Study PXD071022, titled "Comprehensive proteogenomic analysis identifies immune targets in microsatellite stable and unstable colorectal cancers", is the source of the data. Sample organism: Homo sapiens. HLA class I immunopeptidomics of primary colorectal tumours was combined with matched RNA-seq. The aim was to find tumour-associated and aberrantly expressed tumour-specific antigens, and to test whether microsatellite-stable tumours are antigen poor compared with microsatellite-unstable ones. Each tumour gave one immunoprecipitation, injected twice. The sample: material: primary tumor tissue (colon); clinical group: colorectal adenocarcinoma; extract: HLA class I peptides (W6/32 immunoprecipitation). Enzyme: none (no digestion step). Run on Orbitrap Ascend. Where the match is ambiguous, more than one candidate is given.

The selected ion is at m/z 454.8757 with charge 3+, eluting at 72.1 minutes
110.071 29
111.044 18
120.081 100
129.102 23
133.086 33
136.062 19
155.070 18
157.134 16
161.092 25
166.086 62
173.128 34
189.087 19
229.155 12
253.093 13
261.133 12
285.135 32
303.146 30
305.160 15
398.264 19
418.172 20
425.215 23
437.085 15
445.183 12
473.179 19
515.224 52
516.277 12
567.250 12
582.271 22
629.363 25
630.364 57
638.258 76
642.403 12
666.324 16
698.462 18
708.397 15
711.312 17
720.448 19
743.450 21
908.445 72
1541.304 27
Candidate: FHETPLGYDHF
Assignment confidence: 99%
Elemental formula: C65H83N15O18 | Calculated monoisotopic mass: 1361.6041 Da | Bond coverage: 6 of 10 | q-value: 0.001 | Source protein: Protein kinase C eta type (PRKCH, P24723) | Neutral mass: 1361.605 Da
Marked peaks:
* 110.07 = immonium H
* 120.08 = immonium F
* 166.09 = y1
* 285.14 = b2
* 303.15 = y2
* 418.17 = y3
* 473.18 = internal-GYDH
* 515.22 = b4
* 638.26 = y5